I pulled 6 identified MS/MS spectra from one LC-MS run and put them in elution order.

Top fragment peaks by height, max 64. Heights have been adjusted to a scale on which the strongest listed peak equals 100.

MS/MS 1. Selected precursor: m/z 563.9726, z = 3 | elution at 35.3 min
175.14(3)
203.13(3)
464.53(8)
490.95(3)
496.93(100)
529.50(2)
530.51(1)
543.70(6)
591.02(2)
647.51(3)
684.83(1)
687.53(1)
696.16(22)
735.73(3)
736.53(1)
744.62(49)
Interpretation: TTPPLQAKGRGSSFSR (probable)
Mods: none; Bonds covered: 3 of 15; From protein: Myelin basic protein (MBP, A0ABM5GB13)
Peak identities:
175.14(3) [unknown]
203.13(3) [b2]
464.53(8) [y13+++]
490.95(3) [unknown]
496.93(100) [y14+++]
529.50(2) [unknown]
530.51(1) [unknown]
543.70(6) [unknown]
591.02(2) [unknown]
647.51(3) [y12++]
684.83(1) [unknown]
687.53(1) [unknown]
696.16(22) [y13++]
735.73(3) [unknown]
736.53(1) [unknown]
744.62(49) [y14++]

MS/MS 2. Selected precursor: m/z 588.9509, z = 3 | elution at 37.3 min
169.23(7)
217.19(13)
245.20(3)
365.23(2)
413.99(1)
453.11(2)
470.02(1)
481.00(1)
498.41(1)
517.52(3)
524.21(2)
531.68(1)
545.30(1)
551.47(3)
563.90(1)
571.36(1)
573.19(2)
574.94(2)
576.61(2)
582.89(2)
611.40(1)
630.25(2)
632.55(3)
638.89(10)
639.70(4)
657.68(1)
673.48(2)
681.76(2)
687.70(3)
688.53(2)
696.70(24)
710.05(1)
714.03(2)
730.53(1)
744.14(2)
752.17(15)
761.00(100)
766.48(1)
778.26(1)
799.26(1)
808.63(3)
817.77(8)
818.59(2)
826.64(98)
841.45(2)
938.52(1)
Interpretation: IMEDNEERMNRLSK (secure)
Mods: none; Bonds covered: 6 of 13; From protein: Glutamate decarboxylase 2 (GAD2, A0A6J0UD59)
Peak identities:
169.23(7) [unknown]
217.19(13) [a2 or y2-NH3]
245.20(3) [b2]
365.23(2) [unknown]
413.99(1) [unknown]
453.11(2) [y7++]
470.02(1) [unknown]
481.00(1) [unknown]
498.41(1) [unknown]
517.52(3) [y8++]
524.21(2) [unknown]
531.68(1) [unknown]
545.30(1) [unknown]
551.47(3) [y13+++]
563.90(1) [unknown]
571.36(1) [unknown]
573.19(2) [unknown]
574.94(2) [unknown]
576.61(2) [unknown]
582.89(2) [unknown]
611.40(1) [unknown]
630.25(2) [unknown]
632.55(3) [unknown]
638.89(10) [y10++]
639.70(4) [unknown]
657.68(1) [unknown]
673.48(2) [unknown]
681.76(2) [unknown]
687.70(3) [unknown]
688.53(2) [unknown]
696.70(24) [y11++]
710.05(1) [unknown]
714.03(2) [unknown]
730.53(1) [unknown]
744.14(2) [unknown]
752.17(15) [y12-H2O++ or y12-NH3++]
761.00(100) [y12++]
766.48(1) [unknown]
778.26(1) [unknown]
799.26(1) [unknown]
808.63(3) [unknown]
817.77(8) [unknown]
818.59(2) [unknown]
826.64(98) [y13++]
841.45(2) [unknown]
938.52(1) [unknown]

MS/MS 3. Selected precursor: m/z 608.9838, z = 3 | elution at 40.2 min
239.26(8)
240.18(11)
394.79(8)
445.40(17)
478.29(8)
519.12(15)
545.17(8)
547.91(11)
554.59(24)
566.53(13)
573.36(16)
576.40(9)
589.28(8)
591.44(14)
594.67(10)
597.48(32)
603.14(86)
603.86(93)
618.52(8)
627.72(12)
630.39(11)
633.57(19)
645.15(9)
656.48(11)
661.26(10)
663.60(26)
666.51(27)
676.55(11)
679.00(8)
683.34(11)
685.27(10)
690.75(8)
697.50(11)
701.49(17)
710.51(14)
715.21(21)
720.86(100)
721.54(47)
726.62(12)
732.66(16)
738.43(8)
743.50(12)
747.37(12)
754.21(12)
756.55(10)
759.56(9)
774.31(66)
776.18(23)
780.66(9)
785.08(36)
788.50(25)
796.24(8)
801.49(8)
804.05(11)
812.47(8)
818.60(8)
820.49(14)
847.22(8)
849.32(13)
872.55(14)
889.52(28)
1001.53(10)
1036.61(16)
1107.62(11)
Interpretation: QKQDAFAFTSQQKAAR (secure)
Mods: none; Bonds covered: 10 of 15; From protein: 3-ketoacyl-CoA thiolase, peroxisomal (ACAA1, A0A6J0UUU5)
Peak identities:
239.26(8) [unknown]
240.18(11) [b2-NH3]
394.79(8) [y7++]
445.40(17) [y4 or y8++]
478.29(8) [unknown]
519.12(15) [y9++ or b9++]
545.17(8) [unknown]
547.91(11) [unknown]
554.59(24) [y10++]
566.53(13) [unknown]
573.36(16) [y5]
576.40(9) [unknown]
589.28(8) [unknown]
591.44(14) [unknown]
594.67(10) [unknown]
597.48(32) [unknown]
603.14(86) [p-H2O+++]
603.86(93) [unknown]
618.52(8) [unknown]
627.72(12) [unknown]
630.39(11) [unknown]
633.57(19) [unknown]
645.15(9) [unknown]
656.48(11) [unknown]
661.26(10) [unknown]
663.60(26) [y12++]
666.51(27) [unknown]
676.55(11) [unknown]
679.00(8) [unknown]
683.34(11) [unknown]
685.27(10) [unknown]
690.75(8) [unknown]
697.50(11) [unknown]
701.49(17) [y6]
710.51(14) [unknown]
715.21(21) [unknown]
720.86(100) [y13++]
721.54(47) [unknown]
726.62(12) [unknown]
732.66(16) [unknown]
738.43(8) [unknown]
743.50(12) [unknown]
747.37(12) [unknown]
754.21(12) [unknown]
756.55(10) [unknown]
759.56(9) [unknown]
774.31(66) [unknown]
776.18(23) [unknown]
780.66(9) [unknown]
785.08(36) [y14++]
788.50(25) [y7]
796.24(8) [unknown]
801.49(8) [unknown]
804.05(11) [unknown]
812.47(8) [unknown]
818.60(8) [unknown]
820.49(14) [unknown]
847.22(8) [unknown]
849.32(13) [y15++]
872.55(14) [y8-NH3]
889.52(28) [y8]
1001.53(10) [unknown]
1036.61(16) [y9]
1107.62(11) [y10]

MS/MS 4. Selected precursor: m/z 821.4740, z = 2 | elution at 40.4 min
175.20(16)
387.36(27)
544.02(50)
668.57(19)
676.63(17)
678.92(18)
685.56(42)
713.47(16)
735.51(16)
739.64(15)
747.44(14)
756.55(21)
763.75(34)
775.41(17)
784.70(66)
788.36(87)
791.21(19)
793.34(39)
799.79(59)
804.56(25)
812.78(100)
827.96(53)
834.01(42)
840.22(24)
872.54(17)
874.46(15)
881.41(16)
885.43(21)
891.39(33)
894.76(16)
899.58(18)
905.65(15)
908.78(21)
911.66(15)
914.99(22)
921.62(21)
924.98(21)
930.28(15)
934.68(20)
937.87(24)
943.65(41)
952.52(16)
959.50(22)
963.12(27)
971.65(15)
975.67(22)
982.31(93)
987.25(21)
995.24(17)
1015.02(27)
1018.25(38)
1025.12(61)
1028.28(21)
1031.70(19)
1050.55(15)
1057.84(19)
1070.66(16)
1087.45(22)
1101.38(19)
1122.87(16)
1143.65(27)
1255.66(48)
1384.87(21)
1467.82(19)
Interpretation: TRVAAAITKNNDLVR (probable)
Mods: none; Bonds covered: 6 of 14; From protein: Tropomodulin-2 (LOC110077226, A0A6J0TB30)
Peak identities:
175.20(16) [y1]
387.36(27) [y3]
544.02(50) [unknown]
668.57(19) [unknown]
676.63(17) [unknown]
678.92(18) [unknown]
685.56(42) [unknown]
713.47(16) [y6-NH3]
735.51(16) [unknown]
739.64(15) [unknown]
747.44(14) [unknown]
756.55(21) [a8]
763.75(34) [unknown]
775.41(17) [unknown]
784.70(66) [b8]
788.36(87) [unknown]
791.21(19) [unknown]
793.34(39) [unknown]
799.79(59) [unknown]
804.56(25) [unknown]
812.78(100) [p-H2O++]
827.96(53) [unknown]
834.01(42) [unknown]
840.22(24) [unknown]
872.54(17) [unknown]
874.46(15) [unknown]
881.41(16) [unknown]
885.43(21) [unknown]
891.39(33) [unknown]
894.76(16) [unknown]
899.58(18) [unknown]
905.65(15) [unknown]
908.78(21) [unknown]
911.66(15) [unknown]
914.99(22) [unknown]
921.62(21) [unknown]
924.98(21) [unknown]
930.28(15) [unknown]
934.68(20) [unknown]
937.87(24) [unknown]
943.65(41) [unknown]
952.52(16) [unknown]
959.50(22) [y8]
963.12(27) [unknown]
971.65(15) [unknown]
975.67(22) [unknown]
982.31(93) [unknown]
987.25(21) [unknown]
995.24(17) [unknown]
1015.02(27) [unknown]
1018.25(38) [unknown]
1025.12(61) [unknown]
1028.28(21) [unknown]
1031.70(19) [unknown]
1050.55(15) [unknown]
1057.84(19) [unknown]
1070.66(16) [unknown]
1087.45(22) [unknown]
1101.38(19) [unknown]
1122.87(16) [unknown]
1143.65(27) [y10]
1255.66(48) [b12]
1384.87(21) [y13]
1467.82(19) [b14]

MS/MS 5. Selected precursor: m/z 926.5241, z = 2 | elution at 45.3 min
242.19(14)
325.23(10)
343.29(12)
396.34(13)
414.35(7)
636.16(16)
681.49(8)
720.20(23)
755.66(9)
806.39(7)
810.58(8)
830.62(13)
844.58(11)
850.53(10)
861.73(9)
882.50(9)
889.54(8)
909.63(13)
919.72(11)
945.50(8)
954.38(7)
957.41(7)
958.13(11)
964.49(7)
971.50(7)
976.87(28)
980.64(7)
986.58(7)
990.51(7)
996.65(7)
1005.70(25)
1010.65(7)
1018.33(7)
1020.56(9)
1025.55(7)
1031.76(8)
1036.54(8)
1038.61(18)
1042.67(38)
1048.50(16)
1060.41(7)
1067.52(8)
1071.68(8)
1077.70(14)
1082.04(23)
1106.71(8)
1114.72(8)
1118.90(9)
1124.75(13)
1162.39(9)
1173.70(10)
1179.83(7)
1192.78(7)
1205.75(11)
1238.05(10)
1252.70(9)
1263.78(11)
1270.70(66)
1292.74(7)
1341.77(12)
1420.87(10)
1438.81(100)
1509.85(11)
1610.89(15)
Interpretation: LQTAPAPMPDLKNIKSK (secure)
Mods: none; Bonds covered: 10 of 16; From protein: Microtubule-associated protein (LOC110082048, A0ABM5GRP7)
Peak identities:
242.19(14) [b2]
325.23(10) [b3-H2O]
343.29(12) [b3]
396.34(13) [b4-H2O]
414.35(7) [b4]
636.16(16) [y11++]
681.49(8) [unknown]
720.20(23) [y13++]
755.66(9) [y14++]
806.39(7) [unknown]
810.58(8) [b8]
830.62(13) [y7]
844.58(11) [unknown]
850.53(10) [unknown]
861.73(9) [unknown]
882.50(9) [unknown]
889.54(8) [b9-H2O]
909.63(13) [unknown]
919.72(11) [unknown]
945.50(8) [y8]
954.38(7) [unknown]
957.41(7) [unknown]
958.13(11) [unknown]
964.49(7) [unknown]
971.50(7) [unknown]
976.87(28) [unknown]
980.64(7) [unknown]
986.58(7) [unknown]
990.51(7) [unknown]
996.65(7) [unknown]
1005.70(25) [unknown]
1010.65(7) [unknown]
1018.33(7) [unknown]
1020.56(9) [unknown]
1025.55(7) [y9-NH3]
1031.76(8) [unknown]
1036.54(8) [unknown]
1038.61(18) [unknown]
1042.67(38) [y9]
1048.50(16) [unknown]
1060.41(7) [unknown]
1067.52(8) [unknown]
1071.68(8) [unknown]
1077.70(14) [unknown]
1082.04(23) [unknown]
1106.71(8) [unknown]
1114.72(8) [unknown]
1118.90(9) [unknown]
1124.75(13) [unknown]
1162.39(9) [unknown]
1173.70(10) [y10]
1179.83(7) [unknown]
1192.78(7) [unknown]
1205.75(11) [unknown]
1238.05(10) [unknown]
1252.70(9) [y11-H2O]
1263.78(11) [b12]
1270.70(66) [y11]
1292.74(7) [unknown]
1341.77(12) [y12]
1420.87(10) [y13-H2O]
1438.81(100) [y13]
1509.85(11) [y14]
1610.89(15) [y15]

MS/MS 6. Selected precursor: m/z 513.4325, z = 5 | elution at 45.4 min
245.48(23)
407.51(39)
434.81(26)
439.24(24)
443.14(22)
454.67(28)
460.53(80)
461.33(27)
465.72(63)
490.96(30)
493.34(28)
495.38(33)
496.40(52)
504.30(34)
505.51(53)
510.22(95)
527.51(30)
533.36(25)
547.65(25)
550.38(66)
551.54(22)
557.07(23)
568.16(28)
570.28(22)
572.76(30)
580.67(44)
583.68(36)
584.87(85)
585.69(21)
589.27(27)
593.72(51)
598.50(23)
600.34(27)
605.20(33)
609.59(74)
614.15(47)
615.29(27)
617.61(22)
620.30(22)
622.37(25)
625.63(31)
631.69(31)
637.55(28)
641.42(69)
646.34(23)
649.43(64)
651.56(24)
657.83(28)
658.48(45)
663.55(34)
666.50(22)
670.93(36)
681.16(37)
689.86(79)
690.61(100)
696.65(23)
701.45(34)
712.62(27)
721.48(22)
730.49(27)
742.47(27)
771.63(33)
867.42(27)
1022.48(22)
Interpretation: KNFC(cam)VEDEYPDLSVHNNHM(ox)AK (probable)
Mods: carbamidomethylation on C4 and oxidation on M19; Bonds covered: 9 of 20; From protein: creatine kinase (CKB, A0A6J0V223)
Peak identities:
245.48(23) [unknown]
407.51(39) [unknown]
434.81(26) [unknown]
439.24(24) [unknown]
443.14(22) [unknown]
454.67(28) [unknown]
460.53(80) [y12+++]
461.33(27) [unknown]
465.72(63) [unknown]
490.96(30) [unknown]
493.34(28) [unknown]
495.38(33) [unknown]
496.40(52) [unknown]
504.30(34) [unknown]
505.51(53) [unknown]
510.22(95) [p-H2O^5]
527.51(30) [y9++]
533.36(25) [unknown]
547.65(25) [unknown]
550.38(66) [b4]
551.54(22) [b4 isotope]
557.07(23) [unknown]
568.16(28) [unknown]
570.28(22) [unknown]
572.76(30) [unknown]
580.67(44) [unknown]
583.68(36) [y10++]
584.87(85) [unknown]
585.69(21) [unknown]
589.27(27) [unknown]
593.72(51) [unknown]
598.50(23) [unknown]
600.34(27) [unknown]
605.20(33) [unknown]
609.59(74) [unknown]
614.15(47) [unknown]
615.29(27) [unknown]
617.61(22) [unknown]
620.30(22) [unknown]
622.37(25) [unknown]
625.63(31) [unknown]
631.69(31) [unknown]
637.55(28) [unknown]
641.42(69) [y11++]
646.34(23) [unknown]
649.43(64) [b5]
651.56(24) [unknown]
657.83(28) [unknown]
658.48(45) [unknown]
663.55(34) [unknown]
666.50(22) [unknown]
670.93(36) [unknown]
681.16(37) [unknown]
689.86(79) [y12++]
690.61(100) [unknown]
696.65(23) [unknown]
701.45(34) [unknown]
712.62(27) [unknown]
721.48(22) [unknown]
730.49(27) [y6]
742.47(27) [unknown]
771.63(33) [y13++]
867.42(27) [y7]
1022.48(22) [b8]

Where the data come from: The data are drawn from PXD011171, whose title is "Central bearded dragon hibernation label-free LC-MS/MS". The material is from Pogona vitticeps. The study profiles transcriptome and proteome changes across the hibernation season in a reptile, the central bearded dragon. Brain, heart and skeletal muscle were taken from three male animals per time point; proteomics compared late hibernation with 2 months post-arousal using label-free quantification. The peptides result from digestion with trypsin. Instrument used: Orbitrap Fusion Lumos. Expect fragment mass errors of up to 0.5 m/z.